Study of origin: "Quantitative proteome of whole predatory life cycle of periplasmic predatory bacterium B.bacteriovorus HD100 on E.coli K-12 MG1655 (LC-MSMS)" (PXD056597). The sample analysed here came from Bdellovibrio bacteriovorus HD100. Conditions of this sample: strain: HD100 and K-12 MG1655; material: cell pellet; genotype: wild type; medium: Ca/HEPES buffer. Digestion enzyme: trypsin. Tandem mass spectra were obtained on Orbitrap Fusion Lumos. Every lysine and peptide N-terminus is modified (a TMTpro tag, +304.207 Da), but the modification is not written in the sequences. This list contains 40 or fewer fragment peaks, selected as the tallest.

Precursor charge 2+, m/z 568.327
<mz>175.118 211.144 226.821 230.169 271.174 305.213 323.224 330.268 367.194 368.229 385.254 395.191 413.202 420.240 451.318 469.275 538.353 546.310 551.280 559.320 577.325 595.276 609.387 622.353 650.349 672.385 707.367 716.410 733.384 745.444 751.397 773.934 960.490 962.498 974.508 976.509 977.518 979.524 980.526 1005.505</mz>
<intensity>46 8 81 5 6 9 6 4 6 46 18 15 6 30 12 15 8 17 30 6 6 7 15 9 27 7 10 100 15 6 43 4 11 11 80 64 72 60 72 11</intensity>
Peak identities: y1 +R (175.118), y3 +PI (385.254), y6 +MVT (716.410), b1 +D (420.240), b2 +M (551.280), b3 +V (650.349), b4 +T (751.397), y2-NH3 (271.174), y3-NH3 (368.229), y4-NH3 (469.275), b4-H2O (733.384), a3 (622.353), precursor-H2O++ (559.320), cleaved tag (305.213)
Proposed peptide: DMVTPIR
Reliability: moderate, 75%
Also possible: DMVTPLR (very weak, 15%)
Neutral mass: 1134.639 Da